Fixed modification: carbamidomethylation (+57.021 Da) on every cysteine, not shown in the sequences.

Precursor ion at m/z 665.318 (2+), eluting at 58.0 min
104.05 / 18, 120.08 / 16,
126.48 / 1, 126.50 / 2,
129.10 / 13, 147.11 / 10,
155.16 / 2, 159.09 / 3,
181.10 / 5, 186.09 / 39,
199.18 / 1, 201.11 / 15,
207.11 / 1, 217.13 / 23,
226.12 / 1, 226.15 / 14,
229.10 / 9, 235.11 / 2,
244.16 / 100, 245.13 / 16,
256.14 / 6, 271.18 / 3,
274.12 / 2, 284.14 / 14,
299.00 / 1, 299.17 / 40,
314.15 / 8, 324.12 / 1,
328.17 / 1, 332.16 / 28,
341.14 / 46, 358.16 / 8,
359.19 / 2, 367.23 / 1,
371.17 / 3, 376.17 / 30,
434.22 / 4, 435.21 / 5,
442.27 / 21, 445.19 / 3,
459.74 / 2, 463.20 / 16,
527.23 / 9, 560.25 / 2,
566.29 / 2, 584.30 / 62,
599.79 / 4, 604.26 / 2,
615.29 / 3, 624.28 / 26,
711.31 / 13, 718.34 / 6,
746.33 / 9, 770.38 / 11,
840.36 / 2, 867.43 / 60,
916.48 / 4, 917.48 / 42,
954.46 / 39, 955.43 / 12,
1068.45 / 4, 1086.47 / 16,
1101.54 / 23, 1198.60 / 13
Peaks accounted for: 147.11 y1 +K | 244.16 y2 +P | 359.19 y3 +D | 584.30 y5 +PQ | 770.38 y6 +W | 867.43 y7 +P | 434.22 y7++ | 954.46 y8 +S | 1101.54 y9 +F | 1198.60 y10 +P | 599.79 y10++ | 229.10 b2 +MP | 376.17 b3 +F | 463.20 b4 +S | 560.25 b5 +P | 746.33 b6 +W | 1086.47 b9 +PQD | 129.10 y1-H2O | 226.15 y2-H2O | 566.29 y5-H2O | 284.14 y5-NH3++ | 358.16 b3-H2O | 445.19 b4-H2O | 1068.45 b9-H2O | 201.11 a2 | 435.21 a4 | 718.34 a6 | 207.11 int. FS-CO | 217.13 int. PF-CO | 226.12 int. PQ | 235.11 int. FS | 245.13 int. PF | 314.15 int. PFS-H2O | 332.16 int. PFS | 341.14 int. PQD | 371.17 int. SPW | 527.23 int. WPQD | 615.29 int. PFSPW | 624.28 int. PWPQD | 104.05 imm M | 120.08 imm F | 159.09 imm W
Best match: MPFSPWPQDPK
Probability: 99%
Molecular formula: C63H88N14O16S
Calculated monoisotopic mass: 1328.6223 Da
Backbone bonds with an ion: 9 of 10
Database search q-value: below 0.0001
Protein match: Methyltransferase (SMACR_02092, A0A8S8ZKD6)
Residues: 324-334
Organism: Sordaria macrospora
Precursor neutral mass: 1328.621 Da

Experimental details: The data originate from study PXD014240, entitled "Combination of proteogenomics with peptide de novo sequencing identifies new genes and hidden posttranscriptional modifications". The sample derives from Sordaria macrospora. Sample details: strain: R19027 (wild type); genotype: wild type; genome: PRJNA391581; material: mycelium; time: 7 days; medium: BMM liquid medium; method: trypsin digestion, pH 8. Digestion enzyme: trypsin.